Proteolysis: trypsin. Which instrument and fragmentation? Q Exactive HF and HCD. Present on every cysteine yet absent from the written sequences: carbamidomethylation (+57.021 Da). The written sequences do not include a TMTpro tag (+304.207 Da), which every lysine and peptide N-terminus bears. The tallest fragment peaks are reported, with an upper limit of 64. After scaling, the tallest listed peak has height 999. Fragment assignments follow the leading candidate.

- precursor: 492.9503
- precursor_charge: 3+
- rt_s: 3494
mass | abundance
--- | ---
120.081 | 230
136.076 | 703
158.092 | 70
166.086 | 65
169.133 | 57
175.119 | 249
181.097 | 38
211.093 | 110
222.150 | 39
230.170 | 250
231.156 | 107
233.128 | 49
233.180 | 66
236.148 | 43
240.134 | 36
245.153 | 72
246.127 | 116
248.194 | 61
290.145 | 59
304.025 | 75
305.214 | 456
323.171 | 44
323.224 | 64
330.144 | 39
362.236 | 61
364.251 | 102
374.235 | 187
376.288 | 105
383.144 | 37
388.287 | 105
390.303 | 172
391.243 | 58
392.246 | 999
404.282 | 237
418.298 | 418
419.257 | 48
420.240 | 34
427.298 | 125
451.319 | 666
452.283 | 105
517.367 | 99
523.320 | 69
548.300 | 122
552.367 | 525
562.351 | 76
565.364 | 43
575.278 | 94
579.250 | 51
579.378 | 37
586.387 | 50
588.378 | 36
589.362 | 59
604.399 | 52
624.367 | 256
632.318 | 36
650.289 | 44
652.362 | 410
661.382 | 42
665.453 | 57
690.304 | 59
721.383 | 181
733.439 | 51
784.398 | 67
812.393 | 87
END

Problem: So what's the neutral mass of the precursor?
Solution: First m/z − 1.00728, then × 3: 1475.829 Da.

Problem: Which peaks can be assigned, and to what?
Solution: [(451.319, "y1 +K"), (552.367, "y2 +T"), (665.453, "y3 +I"), (392.246, "b1 +S"), (652.362, "b3 +PY"), (812.393, "b4 +C"), (364.251, "a1"), (624.367, "a3"), (784.398, "a4"), (136.076, "Y immonium"), (305.214, "cleaved tag")]

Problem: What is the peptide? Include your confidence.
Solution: SPYCITK [0.98]

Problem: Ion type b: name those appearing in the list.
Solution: b1, b3 and b4.

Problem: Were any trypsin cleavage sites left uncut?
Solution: No, none.